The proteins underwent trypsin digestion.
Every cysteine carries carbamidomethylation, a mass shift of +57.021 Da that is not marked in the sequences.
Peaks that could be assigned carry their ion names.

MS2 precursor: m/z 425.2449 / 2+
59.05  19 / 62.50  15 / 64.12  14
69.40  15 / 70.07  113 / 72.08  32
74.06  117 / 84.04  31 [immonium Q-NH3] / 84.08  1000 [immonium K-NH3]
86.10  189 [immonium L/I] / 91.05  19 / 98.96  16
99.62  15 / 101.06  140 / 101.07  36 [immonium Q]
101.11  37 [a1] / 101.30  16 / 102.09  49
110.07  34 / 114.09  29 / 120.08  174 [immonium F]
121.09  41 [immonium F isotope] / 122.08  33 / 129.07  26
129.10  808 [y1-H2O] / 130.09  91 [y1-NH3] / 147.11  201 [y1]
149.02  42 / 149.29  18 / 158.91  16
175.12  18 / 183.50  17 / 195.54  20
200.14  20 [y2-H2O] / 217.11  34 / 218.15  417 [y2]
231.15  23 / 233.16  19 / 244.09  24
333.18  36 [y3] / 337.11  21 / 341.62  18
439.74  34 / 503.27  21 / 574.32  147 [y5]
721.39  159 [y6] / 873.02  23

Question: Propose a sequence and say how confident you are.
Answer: KFLQDAK (95%)

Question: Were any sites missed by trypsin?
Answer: Missed cleavage count: 1; located after K1.

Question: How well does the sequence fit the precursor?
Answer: Since the calculated m/z is 425.2451, the error works out to -0.4 ppm.